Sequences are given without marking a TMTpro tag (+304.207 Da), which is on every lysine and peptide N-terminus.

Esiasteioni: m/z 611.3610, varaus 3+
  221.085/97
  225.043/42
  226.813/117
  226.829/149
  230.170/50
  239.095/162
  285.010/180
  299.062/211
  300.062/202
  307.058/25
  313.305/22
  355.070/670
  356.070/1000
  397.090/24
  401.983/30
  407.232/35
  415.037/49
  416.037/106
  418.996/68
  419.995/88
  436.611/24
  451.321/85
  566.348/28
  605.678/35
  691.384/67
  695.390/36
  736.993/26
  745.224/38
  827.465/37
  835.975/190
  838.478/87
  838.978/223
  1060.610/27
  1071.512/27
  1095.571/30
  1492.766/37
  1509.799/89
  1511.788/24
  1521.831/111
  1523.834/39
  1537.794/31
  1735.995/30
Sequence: KGANSAEDK (90%)
Modified residues: only the fixed ones
Error: -0.5 ppm
Share of listed intensity explained: 5%
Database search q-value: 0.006
Precursor neutral mass: 1831.061 Da
Marked peaks: 451.321 -> y1; 691.384 -> b8++; 695.390 -> y3; 1095.571 -> y8; 566.348 -> y2

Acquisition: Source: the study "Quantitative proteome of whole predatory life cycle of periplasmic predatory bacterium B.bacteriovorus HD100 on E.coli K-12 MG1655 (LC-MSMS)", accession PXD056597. Sampled organism(s): Bdellovibrio bacteriovorus HD100. Experimental condition: strain: HD100 and K-12 MG1655; material: cell pellet; genotype: wild type; medium: Ca/HEPES buffer. The protein sample was treated with trypsin for digestion. Spectra were acquired on Orbitrap Fusion Lumos.